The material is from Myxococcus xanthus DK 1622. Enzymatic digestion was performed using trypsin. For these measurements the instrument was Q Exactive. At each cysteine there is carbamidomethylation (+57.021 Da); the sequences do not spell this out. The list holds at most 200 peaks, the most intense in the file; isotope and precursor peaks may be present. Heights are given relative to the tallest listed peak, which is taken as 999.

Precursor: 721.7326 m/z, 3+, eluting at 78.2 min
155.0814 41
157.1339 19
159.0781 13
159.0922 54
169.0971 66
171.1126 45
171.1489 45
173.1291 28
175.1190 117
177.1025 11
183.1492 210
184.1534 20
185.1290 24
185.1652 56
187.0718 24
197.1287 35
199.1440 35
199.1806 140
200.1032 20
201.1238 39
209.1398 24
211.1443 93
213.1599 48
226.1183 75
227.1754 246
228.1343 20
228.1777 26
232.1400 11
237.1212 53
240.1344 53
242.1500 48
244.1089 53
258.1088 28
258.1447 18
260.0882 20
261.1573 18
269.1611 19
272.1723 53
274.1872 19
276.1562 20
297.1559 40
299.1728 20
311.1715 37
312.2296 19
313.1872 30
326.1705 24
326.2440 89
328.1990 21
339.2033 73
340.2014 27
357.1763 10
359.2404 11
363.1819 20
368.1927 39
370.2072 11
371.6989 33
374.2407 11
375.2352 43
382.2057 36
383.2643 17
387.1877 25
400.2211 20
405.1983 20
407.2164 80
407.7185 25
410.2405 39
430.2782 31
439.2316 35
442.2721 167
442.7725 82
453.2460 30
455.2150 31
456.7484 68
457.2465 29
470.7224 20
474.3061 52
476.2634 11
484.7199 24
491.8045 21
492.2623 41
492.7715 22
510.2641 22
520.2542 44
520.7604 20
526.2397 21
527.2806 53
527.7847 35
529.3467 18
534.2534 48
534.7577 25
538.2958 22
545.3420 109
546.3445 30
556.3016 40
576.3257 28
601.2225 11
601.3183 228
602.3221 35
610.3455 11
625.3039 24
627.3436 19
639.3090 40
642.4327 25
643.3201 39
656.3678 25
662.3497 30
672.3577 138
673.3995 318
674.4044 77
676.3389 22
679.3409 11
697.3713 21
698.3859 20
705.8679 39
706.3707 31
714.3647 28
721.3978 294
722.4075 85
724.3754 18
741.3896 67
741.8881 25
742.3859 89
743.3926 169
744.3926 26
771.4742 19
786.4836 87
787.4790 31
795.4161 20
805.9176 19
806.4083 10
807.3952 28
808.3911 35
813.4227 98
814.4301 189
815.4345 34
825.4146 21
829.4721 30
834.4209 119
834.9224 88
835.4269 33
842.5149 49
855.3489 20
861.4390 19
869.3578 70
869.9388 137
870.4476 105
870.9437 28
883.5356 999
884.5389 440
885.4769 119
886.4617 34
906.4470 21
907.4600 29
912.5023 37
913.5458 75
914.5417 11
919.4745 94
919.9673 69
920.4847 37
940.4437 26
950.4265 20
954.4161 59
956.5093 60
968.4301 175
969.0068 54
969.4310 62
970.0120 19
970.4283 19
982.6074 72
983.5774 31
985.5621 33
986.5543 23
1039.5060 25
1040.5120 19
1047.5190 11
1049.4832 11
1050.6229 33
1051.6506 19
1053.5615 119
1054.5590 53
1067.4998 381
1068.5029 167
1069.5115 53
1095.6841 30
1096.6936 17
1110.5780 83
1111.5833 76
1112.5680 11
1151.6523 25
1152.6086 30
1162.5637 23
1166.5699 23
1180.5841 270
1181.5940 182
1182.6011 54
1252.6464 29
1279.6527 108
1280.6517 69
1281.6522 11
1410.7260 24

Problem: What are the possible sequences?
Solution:
1) ILVVAGEASGDTHAAELVAALR, probability 99%

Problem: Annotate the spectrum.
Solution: 175.1190 (y1+), 359.2404 (y3+), 430.2782 (y4+), 529.3467 (y5+), 642.4327 (y6+), 771.4742 (y7+), 842.5149 (y8+), 913.5458 (y9+), 1151.6523 (y11+), 576.3257 (y11++), 662.3497 (y13++), 1410.7260 (y14+), 705.8679 (y14++), 741.3896 (y15++), 805.9176 (y16++), 834.4209 (y17++), 869.9388 (y18++), 919.4745 (y19++), 969.0068 (y20++), 227.1754 (b2+), 326.2440 (b3+), 825.4146 (y17-H2O++), 199.1806 (a2+), 228.1777 (b2+ 13C), 706.3707 (y14++ 13C), 741.8881 (y15++ 13C), 834.9224 (y17++ 13C), 835.4269 (y17++ 13C2), 870.4476 (y18++ 13C), 870.9437 (y18++ 13C2), 914.5417 (y9+ 13C)
Further peaks fit a co-eluting peptide: WGVSAAAVAVAAGPAAAAAPVEEK [z=3] - 244.1089 (b2+), 276.1562 (y2+), 405.1983 (y3+), 601.3183 (y5+), 643.3201 (b7+), 672.3577 (y6+), 742.3859 (b8+), 743.3926 (y7+), 813.4227 (b9+), 814.4301 (y8+), 956.5093 (y10+), 1053.5615 (y11+), 1110.5780 (y12+), 1111.5833 (b13+), 1252.6464 (y14+)